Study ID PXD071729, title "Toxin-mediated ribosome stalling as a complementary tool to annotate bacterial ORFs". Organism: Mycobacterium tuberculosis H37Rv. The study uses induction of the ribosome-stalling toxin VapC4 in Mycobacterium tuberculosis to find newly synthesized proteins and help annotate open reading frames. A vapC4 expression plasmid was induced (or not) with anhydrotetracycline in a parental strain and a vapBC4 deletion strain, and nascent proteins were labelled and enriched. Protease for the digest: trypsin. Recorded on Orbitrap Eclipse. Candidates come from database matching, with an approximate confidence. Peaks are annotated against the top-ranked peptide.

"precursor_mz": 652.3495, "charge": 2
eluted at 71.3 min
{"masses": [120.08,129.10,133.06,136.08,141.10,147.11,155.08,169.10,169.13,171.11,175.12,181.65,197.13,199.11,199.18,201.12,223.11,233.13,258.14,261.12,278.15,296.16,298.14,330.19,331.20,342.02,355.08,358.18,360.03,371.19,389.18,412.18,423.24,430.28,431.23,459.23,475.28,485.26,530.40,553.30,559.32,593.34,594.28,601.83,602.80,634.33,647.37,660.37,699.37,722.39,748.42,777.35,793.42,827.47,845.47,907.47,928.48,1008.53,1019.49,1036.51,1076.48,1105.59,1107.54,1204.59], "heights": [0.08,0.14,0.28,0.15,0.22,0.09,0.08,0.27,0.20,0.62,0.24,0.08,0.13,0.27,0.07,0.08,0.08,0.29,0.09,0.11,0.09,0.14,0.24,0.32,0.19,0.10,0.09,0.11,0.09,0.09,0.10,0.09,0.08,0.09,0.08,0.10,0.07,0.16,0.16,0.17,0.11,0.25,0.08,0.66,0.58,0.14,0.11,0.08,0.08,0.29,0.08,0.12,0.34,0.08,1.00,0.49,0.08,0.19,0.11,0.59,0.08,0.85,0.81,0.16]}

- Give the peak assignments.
  y_1 147.11 | y_4 475.28 | y_6 647.37 | y_7 748.42 | y_8 845.47 | y_8^2 423.24 | y_9 1008.53 | y_10 1105.59 | y_10^2 553.30 | y_11^2 601.83 | b_2 199.11 | b_3 296.16 | b_4 459.23 | y_1-H2O 129.10 | y_2-NH3 258.14 | y_8-H2O 827.47 | b_3-H2O 278.15 | a_2 171.11 | a_4 431.23 | internal-PPY 358.18 | internal-PTAT 371.19 | immonium Y 136.08

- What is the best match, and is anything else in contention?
  TPPYPTATSIQK (prob. 99%)
Probable co-eluting peptide: VPAENAEYVGVR, charge 2, m/z 652.34; its peaks: y_1 175.12 | b_2 197.13 | y_4 430.28 | y_5 593.34 | y_6 722.39 | y_7 793.42 | y_8 907.47 | y_9 1036.51 | y_10 1107.54 | y_11 1204.59